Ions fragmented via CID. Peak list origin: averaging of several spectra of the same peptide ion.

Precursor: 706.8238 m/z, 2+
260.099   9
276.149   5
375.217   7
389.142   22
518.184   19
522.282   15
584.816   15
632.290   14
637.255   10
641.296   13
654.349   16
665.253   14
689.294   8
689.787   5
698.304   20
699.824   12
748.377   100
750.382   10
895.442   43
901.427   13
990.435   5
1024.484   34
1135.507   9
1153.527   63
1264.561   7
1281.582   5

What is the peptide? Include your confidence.
#1 MQEEFPEFVEK [firm]

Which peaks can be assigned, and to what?
b2 260.10, y2 276.15, y3 375.22, b3 389.14, b4 518.18, y4 522.28, y10-H2O²⁺ 632.29, a5 637.26, y10²⁺ 641.30, b5 665.25, precursor-NH3²⁺ 698.30, y6 748.38, y7 895.44, y8 1024.48, y9-H2O 1135.51, y9 1153.53, y10-NH3 1264.56, y10 1281.58

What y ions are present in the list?
y2, y3, y4, y6, y7, y8, y9 and y10.

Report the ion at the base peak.
You are looking at y6 at m/z 748.377, which corresponds to the last 6 residues (PEFVEK), charge 1+.